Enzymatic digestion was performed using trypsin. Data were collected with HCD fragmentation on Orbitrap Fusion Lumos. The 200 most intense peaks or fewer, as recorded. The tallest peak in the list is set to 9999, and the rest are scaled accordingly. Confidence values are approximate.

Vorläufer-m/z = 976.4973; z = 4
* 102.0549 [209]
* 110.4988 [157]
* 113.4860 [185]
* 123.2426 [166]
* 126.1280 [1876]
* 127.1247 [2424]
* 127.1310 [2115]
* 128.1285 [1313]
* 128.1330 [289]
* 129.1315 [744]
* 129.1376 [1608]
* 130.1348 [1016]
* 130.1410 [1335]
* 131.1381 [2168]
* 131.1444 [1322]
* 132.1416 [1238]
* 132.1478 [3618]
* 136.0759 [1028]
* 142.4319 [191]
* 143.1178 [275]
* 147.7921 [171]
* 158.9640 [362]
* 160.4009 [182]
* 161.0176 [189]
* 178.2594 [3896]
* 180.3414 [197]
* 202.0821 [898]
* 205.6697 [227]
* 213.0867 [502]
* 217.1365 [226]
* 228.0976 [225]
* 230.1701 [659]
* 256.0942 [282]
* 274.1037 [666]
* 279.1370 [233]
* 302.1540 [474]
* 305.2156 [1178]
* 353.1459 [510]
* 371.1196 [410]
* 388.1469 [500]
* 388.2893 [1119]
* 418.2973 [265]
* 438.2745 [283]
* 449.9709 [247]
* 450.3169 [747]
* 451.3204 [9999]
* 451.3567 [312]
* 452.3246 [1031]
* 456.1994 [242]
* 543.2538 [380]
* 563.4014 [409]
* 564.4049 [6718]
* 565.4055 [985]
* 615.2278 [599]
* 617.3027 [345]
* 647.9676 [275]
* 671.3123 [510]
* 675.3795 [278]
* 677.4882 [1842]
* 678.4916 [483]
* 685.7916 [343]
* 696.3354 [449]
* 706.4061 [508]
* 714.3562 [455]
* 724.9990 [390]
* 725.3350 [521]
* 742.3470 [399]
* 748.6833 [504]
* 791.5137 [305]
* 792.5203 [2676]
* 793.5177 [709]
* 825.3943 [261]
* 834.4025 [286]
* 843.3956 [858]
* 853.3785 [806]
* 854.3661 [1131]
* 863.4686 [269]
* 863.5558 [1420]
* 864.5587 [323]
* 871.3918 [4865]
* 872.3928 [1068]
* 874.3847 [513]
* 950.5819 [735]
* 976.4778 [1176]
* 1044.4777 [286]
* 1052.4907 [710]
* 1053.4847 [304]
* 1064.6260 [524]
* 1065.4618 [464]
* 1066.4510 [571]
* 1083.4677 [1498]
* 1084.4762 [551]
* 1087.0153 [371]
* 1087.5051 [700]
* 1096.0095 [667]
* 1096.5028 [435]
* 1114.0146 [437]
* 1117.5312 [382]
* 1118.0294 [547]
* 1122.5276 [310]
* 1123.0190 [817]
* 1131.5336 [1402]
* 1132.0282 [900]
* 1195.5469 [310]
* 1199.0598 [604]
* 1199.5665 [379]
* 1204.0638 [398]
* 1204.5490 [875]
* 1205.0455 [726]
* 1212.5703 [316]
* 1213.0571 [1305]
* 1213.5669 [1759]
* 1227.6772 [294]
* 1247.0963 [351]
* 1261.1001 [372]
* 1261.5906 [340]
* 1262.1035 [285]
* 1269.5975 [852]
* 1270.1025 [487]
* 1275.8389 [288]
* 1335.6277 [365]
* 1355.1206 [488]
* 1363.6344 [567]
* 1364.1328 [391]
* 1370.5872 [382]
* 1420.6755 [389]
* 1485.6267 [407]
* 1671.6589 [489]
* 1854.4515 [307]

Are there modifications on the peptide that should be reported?
Yes, this peptide has a TMTpro tag on K16 and a TMTpro tag on K30.

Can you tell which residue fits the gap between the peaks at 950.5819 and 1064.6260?
A residue mass of 114.0429, that of asparagine (N), matches the observed gap of 114.0441.

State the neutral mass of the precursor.
A neutral mass of 3901.960 Da follows from (m/z − 1.00728) × 4.

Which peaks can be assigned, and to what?
451.32 (y1), 564.40 (y2), 677.49 (y3), 792.52 (y4), 863.56 (y5), 950.58 (y6), 1064.63 (y7), 543.25 (b4), 671.31 (b5), 742.35 (b6), 871.39 (b7), 1083.47 (b9), 1370.59 (b12), 685.79 (b12(2+)), 1485.63 (b13), 1671.66 (b15), 1052.49 (b16(2+)), 1096.01 (b17(2+)), 1131.53 (b18(2+)), 1213.06 (b19(2+)), 1269.60 (b20(2+)), 1363.63 (b22(2+)), 853.38 (b7-18), 854.37 (b7-17), 1065.46 (b9-18), 1066.45 (b9-17), 1087.02 (b17-18(2+)), 1087.51 (b17-17(2+)), 1122.53 (b18-18(2+)), 1123.02 (b18-17(2+)), 1204.06 (b19-18(2+)), 1204.55 (b19-17(2+)), 1261.10 (b20-17(2+)), 1355.12 (b22-17(2+)), 714.36 (a6), 843.40 (a7), 202.08 (int NS), 213.09 (int PD), 256.09 (int DGT-18), 274.10 (int DGT), 302.15 (int LMG), 388.15 (int NSAD), 615.23 (int PDGTED), 706.41 (int ADK(+304.21)S), 102.05 (imm(E)), 136.08 (imm(Y)), 305.22 (cleaved tag), 126.13 (tag reporter), 127.12 (tag reporter), 127.13 (tag reporter), 128.13 (tag reporter), 128.13 (tag reporter), 129.13 (tag reporter), 129.14 (tag reporter), 130.13 (tag reporter), 130.14 (tag reporter), 131.14 (tag reporter), 131.14 (tag reporter), 132.14 (tag reporter), 132.15 (tag reporter), 452.32 (y1+i), 565.41 (y2+i), 678.49 (y3+i), 793.52 (y4+i), 864.56 (y5+i), 872.39 (b7+i), 1084.48 (b9+i), 1096.50 (b17(2+)+i), 1132.03 (b18(2+)+i), 1205.05 (b19-17(2+)+i), 1213.57 (b19(2+)+i), 1270.10 (b20(2+)+i), 1364.13 (b22(2+)+i)

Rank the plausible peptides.
QREEQAEPDGTEDADK(+304.21)SAYLMGLNSADLLK(+304.21)
Confidence: 0.99